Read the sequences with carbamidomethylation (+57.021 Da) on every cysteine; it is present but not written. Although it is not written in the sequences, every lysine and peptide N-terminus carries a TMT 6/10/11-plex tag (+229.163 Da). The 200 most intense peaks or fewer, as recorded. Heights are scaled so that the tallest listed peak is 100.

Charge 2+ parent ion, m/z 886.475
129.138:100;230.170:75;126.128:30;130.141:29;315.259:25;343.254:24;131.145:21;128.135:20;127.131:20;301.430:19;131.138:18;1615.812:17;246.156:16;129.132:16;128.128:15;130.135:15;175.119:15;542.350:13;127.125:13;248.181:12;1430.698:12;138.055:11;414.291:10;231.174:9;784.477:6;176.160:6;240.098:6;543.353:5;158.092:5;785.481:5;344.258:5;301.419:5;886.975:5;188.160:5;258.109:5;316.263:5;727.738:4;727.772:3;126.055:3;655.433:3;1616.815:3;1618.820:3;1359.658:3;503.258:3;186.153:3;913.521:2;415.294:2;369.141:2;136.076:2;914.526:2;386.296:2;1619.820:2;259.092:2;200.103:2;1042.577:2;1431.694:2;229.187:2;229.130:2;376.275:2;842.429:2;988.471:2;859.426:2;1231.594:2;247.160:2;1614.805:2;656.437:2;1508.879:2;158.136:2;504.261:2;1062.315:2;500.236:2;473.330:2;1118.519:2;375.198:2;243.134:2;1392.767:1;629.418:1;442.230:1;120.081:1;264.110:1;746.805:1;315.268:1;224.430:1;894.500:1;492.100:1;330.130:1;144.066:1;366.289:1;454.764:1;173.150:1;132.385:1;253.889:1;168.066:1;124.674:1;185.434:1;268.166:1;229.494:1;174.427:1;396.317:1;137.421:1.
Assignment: IAQLEEQVEQEAR
Assignment confidence: high
Could also be: none in contention
Elemental formula: C72[13C]4H127N20[15N]O27
Calculated mass: 1770.9315 Da
Matched intensity: 74%
Bond coverage: 10 of 12
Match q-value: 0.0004
Protein match: Myosin-11 (Myh11, O08638)
Protein's organism: Mus musculus
Residues the ladder does not order: Q7-E9
Fragment assignments:
- reporter ion, 129.14
- cleaved tag, 230.17
- reporter ion, 126.13
- reporter ion, 130.14
- a1, 315.26
- b1, 343.25
- reporter ion, 131.15
- reporter ion, 128.14
- reporter ion, 127.13
- reporter ion, 131.14
- y2, 246.16
- reporter ion, 129.13
- reporter ion, 128.13
- reporter ion, 130.14
- y1, 175.12
- b3, 542.35
- reporter ion, 127.13
- b2, 414.29
- cleaved tag isotope, 231.17
- b5, 784.48
- b3 isotope, 543.35
- y1-NH3, 158.09
- b5 isotope, 785.48
- b1 isotope, 344.26
- a1 isotope, 316.26
- b4, 655.43
- y4, 503.26
- b6, 913.52
- b2 isotope, 415.29
- b6 isotope, 914.53
- a2, 386.30
- y2-NH3, 229.13
- y8, 988.47
- y7, 859.43
- y2 isotope, 247.16
- b4 isotope, 656.44
- y4 isotope, 504.26
- int QLEE, 500.24
- y3, 375.20
- int AQLE, 442.23

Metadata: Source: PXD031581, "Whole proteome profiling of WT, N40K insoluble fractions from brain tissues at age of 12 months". Origin (species): Mus musculus. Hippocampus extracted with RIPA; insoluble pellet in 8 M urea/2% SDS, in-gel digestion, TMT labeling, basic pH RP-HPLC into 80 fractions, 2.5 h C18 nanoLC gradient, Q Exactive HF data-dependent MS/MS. Experimental condition: run type: fraction series; material: hippocampus; time: 12 months of age; extract: RIPA-insoluble fraction (8 M urea, 2% SDS); tmt mix: wild type and N40K transgenic; fraction: 29. Enzymatic digestion was performed using trypsin. Acquired on Q Exactive HF with HCD.